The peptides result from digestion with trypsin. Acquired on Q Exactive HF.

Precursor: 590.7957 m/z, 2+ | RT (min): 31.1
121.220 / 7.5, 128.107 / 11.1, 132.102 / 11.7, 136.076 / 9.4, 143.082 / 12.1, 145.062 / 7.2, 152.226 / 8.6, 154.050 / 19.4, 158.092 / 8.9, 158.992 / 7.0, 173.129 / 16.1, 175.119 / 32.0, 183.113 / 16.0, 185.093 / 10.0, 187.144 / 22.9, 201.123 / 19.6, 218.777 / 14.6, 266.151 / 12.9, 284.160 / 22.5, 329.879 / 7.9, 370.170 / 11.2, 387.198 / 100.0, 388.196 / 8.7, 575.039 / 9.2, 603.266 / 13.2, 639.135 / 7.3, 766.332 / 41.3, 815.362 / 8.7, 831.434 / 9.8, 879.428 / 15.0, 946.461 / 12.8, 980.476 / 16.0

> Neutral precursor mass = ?
The expression (m/z − 1.00728) × 2 evaluates to 1179.577 Da.

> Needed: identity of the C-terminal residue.
Arginine, R.

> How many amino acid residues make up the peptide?
It has 10 residues.

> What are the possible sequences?
VTTLYTDPDR
Conf.: confident

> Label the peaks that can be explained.
imm. Y 136.08; y1-NH3 158.09; a2 173.13; y1 175.12; b2-H2O 183.11; b2 201.12; b3-H2O 284.16; y3-NH3 370.17; y3 387.20; y5 603.27; y6 766.33; y7 879.43; y8 980.48